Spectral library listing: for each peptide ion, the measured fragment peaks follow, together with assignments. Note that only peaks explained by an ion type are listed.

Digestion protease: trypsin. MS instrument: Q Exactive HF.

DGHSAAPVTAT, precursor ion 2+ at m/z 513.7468
539.224   100 (b6)
173.092   50 (y2-H2O)
397.145   22 (b4)
450.173   21 (b5-H2O)
310.115   20 (b3)
468.184   19 (b5)
120.066   15 (y1)
521.207   12 (b6-H2O)
274.142   12 (y3-H2O)
P(correct): 99%

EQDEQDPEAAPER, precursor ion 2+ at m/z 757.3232
769.383   100 (y7)
401.215   46 (y3)
240.098   32 (b2-H2O)
355.125   32 (b3-H2O)
472.251   24 (y4)
175.120   24 (y1)
543.290   20 (y5)
245.077   18 (int(DE))
244.093   14 (int(QD))
884.408   13 (y8)
384.189   13 (y3-NH3)
P(correct): 99%